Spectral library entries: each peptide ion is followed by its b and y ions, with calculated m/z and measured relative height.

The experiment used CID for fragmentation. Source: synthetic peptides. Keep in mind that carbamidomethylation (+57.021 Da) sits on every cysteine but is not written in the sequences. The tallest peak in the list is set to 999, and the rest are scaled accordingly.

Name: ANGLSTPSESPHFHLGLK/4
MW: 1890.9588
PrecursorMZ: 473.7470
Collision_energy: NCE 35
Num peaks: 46
147.11 1 y1
159.11 1 y3^2+
186.09 28 b2
215.65 1 y4^2+
238.81 1 y6^3+
243.11 9 b3
260.20 2 y2
284.18 1 y5^2+
284.50 1 y7^3+
316.85 4 y8^3+
317.22 4 y3
345.86 15 y9^3+
356.19 40 b4
357.72 3 y6^2+
388.88 5 y10^3+
417.89 5 y11^3+
426.25 26 y7^2+
430.30 4 y4
443.22 28 b5
450.24 999 y12^3+
474.77 1 y8^2+
483.92 75 y13^3+
512.93 203 y14^3+
518.29 40 y9^2+
544.27 31 b6
544.93 19 b16^3+
550.63 23 y15^3+
567.36 4 y5
569.63 98 y16^3+
582.63 55 b17^3+
582.81 55 y10^2+
607.65 9 y17^3+
626.33 86 y11^2+
641.33 1 b7
674.85 450 y12^2+
714.43 6 y6
725.38 9 y13^2+
728.36 1 b8
768.89 44 y14^2+
788.38 1 b15^2+
825.44 1 y15^2+
851.49 1 y7
853.95 1 y16^2+
857.40 1 b9
948.54 1 y8
1035.57 1 y9

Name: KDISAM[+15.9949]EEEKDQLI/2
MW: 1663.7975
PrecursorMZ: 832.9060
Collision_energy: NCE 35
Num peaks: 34
244.13 59 b2
245.19 14 y2
357.21 133 b3
373.24 29 y3
396.18 4 b7^2+
437.73 3 y7^2+
444.25 56 b4
488.27 14 y4
502.25 20 y8^2+
515.28 112 b5
525.23 6 b9^2+
589.27 31 b10^2+
611.29 10 y10^2+
616.37 121 y5
646.79 129 b11^2+
662.32 110 b6
710.82 375 b12^2+
745.41 146 y6
767.36 999 b13^2+
768.86 80 y13^2+
791.36 231 b7
874.45 70 y7
920.40 203 b8
1003.49 82 y8
1049.45 302 b9
1150.53 72 y9
1177.54 220 b10
1221.57 53 y10
1292.57 154 b11
1308.60 94 y11
1420.63 22 b12
1421.68 65 y12
1533.71 2 b13
1536.71 37 y13

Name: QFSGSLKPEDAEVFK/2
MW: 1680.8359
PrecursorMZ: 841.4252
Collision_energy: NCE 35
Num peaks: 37
276.13 40 b2
294.18 111 y2
363.17 5 b3
393.25 106 y3
419.20 3 y7^2+
420.19 17 b4
423.23 9 b8^2+
507.22 42 b5
522.29 31 y4
531.78 7 y9^2+
545.26 6 b10^2+
580.78 8 b11^2+
588.32 4 y10^2+
593.33 395 y5
620.30 69 b6
631.83 29 y11^2+
645.30 26 b12^2+
660.35 54 y12^2+
694.84 89 b13^2+
703.86 139 y13^2+
708.36 81 y6
748.40 93 b7
768.37 63 b14^2+
777.40 135 y14^2+
934.45 999 y8
974.49 37 b9
1062.55 273 y9
1089.52 172 b10
1160.56 21 b11
1175.63 79 y10
1262.66 29 y11
1289.60 45 b12
1319.68 36 y12
1388.67 107 b13
1406.72 86 y13
1535.74 52 b14
1553.78 8 y14

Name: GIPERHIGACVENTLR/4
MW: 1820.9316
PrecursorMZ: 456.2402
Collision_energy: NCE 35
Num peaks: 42
171.11 102 b2
175.12 141 y1
195.13 35 y3^2+
230.79 48 b6^3+
252.15 135 y4^2+
268.17 31 b3
268.49 31 b7^3+
277.16 27 b5^2+
288.20 379 y2
311.18 51 b9^3+
345.69 53 b6^2+
364.52 93 b10^3+
366.21 61 y6^2+
389.25 391 y3
397.54 184 b11^3+
402.23 163 b7^2+
440.56 695 b12^3+
446.22 60 y7^2+
466.26 89 b9^2+
475.92 32 y12^3+
481.74 18 y8^2+
503.29 926 y4
518.93 48 y13^3+
546.27 873 b10^2+
551.28 212 y14^3+
553.31 135 b5
566.79 196 y10^2+
595.81 999 b11^2+
632.34 263 y5
635.32 140 y11^2+
660.33 224 b12^2+
690.37 15 b6
713.37 67 y12^2+
717.35 44 b13^2+
731.40 10 y6
767.88 14 b14^2+
803.45 2 b7
824.42 3 b15^2+
826.42 6 y14^2+
860.47 6 b8
891.44 5 y7
1091.54 6 b10

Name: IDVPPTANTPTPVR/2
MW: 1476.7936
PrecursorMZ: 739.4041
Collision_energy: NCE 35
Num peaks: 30
229.12 3 b2
274.19 1 y2
328.19 9 b3
371.24 11 y3
425.24 8 b4
428.24 1 y8^2+
472.29 2 y4
478.76 1 y9^2+
522.29 3 b5
527.29 4 y10^2+
569.34 23 y5
575.81 999 y11^2+
623.34 7 b6
625.35 128 y12^2+
670.39 13 y6
682.86 4 y13^2+
694.38 16 b7
784.43 18 y7
808.42 6 b8
855.47 10 y8
909.47 14 b9
956.52 2 y9
1006.52 2 b10
1053.57 43 y10
1107.57 6 b11
1150.62 55 y11
1204.62 1 b12
1249.69 2 y12
1303.69 10 b13
1364.72 1 y13